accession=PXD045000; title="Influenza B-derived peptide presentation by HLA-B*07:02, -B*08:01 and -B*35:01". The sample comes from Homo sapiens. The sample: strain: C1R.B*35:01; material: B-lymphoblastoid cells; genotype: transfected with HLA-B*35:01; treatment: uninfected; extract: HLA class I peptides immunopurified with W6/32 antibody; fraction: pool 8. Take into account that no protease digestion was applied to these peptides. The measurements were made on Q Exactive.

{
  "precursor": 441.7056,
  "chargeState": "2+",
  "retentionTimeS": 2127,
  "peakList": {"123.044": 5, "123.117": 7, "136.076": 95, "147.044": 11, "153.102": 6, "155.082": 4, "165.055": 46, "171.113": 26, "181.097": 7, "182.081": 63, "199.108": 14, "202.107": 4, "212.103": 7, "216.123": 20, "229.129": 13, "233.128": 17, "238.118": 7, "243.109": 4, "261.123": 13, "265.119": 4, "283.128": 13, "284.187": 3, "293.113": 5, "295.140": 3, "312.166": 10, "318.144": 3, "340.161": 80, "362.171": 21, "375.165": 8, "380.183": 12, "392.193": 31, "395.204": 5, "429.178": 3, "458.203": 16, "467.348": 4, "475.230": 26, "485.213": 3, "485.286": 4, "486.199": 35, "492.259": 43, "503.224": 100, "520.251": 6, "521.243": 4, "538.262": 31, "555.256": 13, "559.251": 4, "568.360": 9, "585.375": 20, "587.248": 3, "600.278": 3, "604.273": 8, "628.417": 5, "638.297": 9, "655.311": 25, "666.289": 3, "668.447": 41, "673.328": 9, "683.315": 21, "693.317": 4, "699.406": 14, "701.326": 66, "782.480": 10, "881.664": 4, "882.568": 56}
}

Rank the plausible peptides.
YPGGQPTY
Confidence: fairly high

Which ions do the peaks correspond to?
182.081: y1; 283.128: y2; 380.183: y3; 261.123: b2; 318.144: b3; 375.165: b4; 503.224: b5; 600.278: b6; 701.326: b7; 265.119: y2-H2O; 362.171: y3-H2O; 604.273: y6-H2O; 243.109: b2-H2O; 485.213: b5-H2O; 486.199: b5-NH3; 683.315: b7-H2O; 233.128: a2; 475.230: a5; 673.328: a7; 155.082: int PG; 171.113: int PT-CO; 181.097: int PT-H2O; 199.108: int PT; 212.103: int PGG; 340.161: int PGGQ; 538.262: int PGGQPT; 136.076: imm(Y)

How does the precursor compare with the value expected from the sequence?
The theoretical m/z is 441.7032, which gives an error of +5.3 ppm.